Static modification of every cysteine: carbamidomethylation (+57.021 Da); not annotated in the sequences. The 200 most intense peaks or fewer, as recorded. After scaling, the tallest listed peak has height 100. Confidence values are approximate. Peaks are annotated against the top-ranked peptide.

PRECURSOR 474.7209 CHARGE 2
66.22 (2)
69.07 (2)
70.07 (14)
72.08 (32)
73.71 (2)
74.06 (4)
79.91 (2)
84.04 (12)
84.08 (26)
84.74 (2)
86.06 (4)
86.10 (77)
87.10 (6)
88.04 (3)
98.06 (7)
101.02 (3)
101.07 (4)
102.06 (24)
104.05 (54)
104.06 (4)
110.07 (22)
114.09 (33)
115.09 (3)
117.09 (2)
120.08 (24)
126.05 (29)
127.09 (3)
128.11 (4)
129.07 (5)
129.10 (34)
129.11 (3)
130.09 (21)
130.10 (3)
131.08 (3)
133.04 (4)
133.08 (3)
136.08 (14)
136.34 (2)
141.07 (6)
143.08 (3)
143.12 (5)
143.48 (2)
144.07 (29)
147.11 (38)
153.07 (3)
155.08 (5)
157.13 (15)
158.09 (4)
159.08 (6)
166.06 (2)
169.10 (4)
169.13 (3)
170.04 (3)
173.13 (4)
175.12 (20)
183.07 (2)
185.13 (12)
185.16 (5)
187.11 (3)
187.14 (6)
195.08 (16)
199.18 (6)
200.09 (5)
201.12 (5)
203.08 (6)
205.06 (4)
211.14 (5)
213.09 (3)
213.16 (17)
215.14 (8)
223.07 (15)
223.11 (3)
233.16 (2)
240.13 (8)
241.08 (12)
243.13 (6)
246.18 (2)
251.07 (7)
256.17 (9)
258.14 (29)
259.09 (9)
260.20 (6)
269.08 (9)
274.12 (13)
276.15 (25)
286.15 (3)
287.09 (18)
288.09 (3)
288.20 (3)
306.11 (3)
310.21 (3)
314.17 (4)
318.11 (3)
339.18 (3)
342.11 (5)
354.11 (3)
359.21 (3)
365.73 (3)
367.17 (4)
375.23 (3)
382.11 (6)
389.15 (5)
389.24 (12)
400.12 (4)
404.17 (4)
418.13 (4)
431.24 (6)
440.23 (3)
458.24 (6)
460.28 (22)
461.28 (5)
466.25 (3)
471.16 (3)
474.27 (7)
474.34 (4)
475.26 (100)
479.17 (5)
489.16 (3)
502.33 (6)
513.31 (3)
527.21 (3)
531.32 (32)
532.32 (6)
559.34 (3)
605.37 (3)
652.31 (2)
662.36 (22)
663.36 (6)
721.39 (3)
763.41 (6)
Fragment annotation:
86.10 → imm(L/I)
104.05 → imm(M)
147.11 → y1
129.10 → y1-H2O
531.32 → y5
258.14 → y2-H2O
144.07 → a1
84.08 → imm(K-NH3)
276.15 → y2
102.06 → imm(E)
662.36 → y6
460.28 → y4
130.09 → y1-NH3
287.09 → b2
274.12 → int. MAA
84.04 → imm(E-H2O)
389.24 → y3
256.17 → int. AAL
269.08 → b2-H2O
259.09 → a2
663.36 → y6 13C
532.32 → y5 13C
87.10 → imm(L/I) 13C
461.28 → y4 13C
314.17 → int. ALE
400.12 → b3-H2O
418.13 → b3
471.16 → b4-H2O
318.11 → int. DMA
489.16 → b4
130.10 → y1-H2O 13C
88.04 → imm(D)
513.31 → y5-H2O
Proposed sequence: [Acetyl]-EDMAALEK
How sure: 0.80
Precursor neutral mass: 947.427 Da

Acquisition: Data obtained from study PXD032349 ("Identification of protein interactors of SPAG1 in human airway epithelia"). The specimen is from Homo sapiens. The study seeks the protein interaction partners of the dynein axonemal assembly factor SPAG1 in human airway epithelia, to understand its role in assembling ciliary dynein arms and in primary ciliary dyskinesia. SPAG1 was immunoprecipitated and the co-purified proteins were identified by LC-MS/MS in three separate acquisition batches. Enzyme used for proteolysis: trypsin. Instrument: Q Exactive HF (fragmentation by HCD).